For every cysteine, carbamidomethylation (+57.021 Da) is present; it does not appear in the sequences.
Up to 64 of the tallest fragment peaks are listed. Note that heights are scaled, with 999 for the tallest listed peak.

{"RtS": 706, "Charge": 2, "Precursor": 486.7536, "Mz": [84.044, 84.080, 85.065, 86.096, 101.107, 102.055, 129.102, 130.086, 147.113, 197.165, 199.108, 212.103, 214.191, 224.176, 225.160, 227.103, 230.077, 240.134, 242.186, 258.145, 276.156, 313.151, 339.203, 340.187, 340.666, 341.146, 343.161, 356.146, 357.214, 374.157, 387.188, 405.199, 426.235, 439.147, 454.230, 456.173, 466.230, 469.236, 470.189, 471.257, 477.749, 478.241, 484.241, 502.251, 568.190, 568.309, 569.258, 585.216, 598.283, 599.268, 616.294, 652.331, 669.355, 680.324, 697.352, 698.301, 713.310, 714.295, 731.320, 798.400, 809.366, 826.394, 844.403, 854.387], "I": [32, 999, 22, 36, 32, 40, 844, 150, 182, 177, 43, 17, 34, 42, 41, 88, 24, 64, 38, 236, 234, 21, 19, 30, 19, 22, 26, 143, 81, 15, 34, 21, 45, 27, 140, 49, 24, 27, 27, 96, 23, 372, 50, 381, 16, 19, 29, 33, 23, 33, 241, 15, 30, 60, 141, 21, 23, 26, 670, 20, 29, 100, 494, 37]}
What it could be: {"KIDNPEEK": 0.99}
Modifications: none | Molecular formula: C41H69N11O16 | Monoisotopic mass: 971.4924 Da | Precursor mass error: +0.3 ppm | Share of listed intensity explained: 92% | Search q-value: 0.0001 | Protein: lactoylglutathione lyase (KIW84_050742, A0A9D4WKA8) | Organism: Pisum sativum | Neutral mass: 971.493 Da
Fragment assignments:
- 84.04: immonium E-H2O
- 84.08: immonium K-NH3
- 86.10: immonium L/I
- 101.11: a1
- 102.06: immonium E
- 129.10: y1-H2O
- 130.09: y1-NH3
- 147.11: y1
- 199.11: PE-CO internal
- 212.10: NP internal
- 214.19: a2
- 224.18: b2-H2O
- 225.16: b2-NH3
- 227.10: PE internal
- 230.08: DN internal
- 242.19: b2
- 258.15: y2-H2O
- 276.16: y2
- 339.20: b3-H2O
- 340.19: b3-NH3
- 340.67: b6-NH3 2+
- 341.15: NPE internal
- 343.16: IDN internal
- 356.15: PEE internal
- 357.21: b3
- 387.19: y3-H2O
- 405.20: y3
- 454.23: b4-NH3
- 456.17: DNPE internal
- 470.19: NPEE internal
- 471.26: b4
- 477.75: precursor-H2O 2+
- 478.24: precursor-NH3 2+
- 484.24: y4-H2O
- 502.25: y4
- 568.31: b5
- 598.28: y5-H2O
- 599.27: y5-NH3
- 616.29: y5
- 669.36: a6
- 680.32: b6-NH3
- 697.35: b6
- 713.31: y6-H2O
- 714.30: y6-NH3
- 731.32: y6
- 798.40: a7
- 809.37: b7-NH3
- 826.39: b7
- 844.40: y7

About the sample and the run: Origin (species): Lathyrus oleraceus. Experimental condition: material: chloroplast membrane fraction; extract: sucrose gradient membrane fraction, in-gel tryptic digest. Protease for the digest: trypsin. MS used: Orbitrap Eclipse.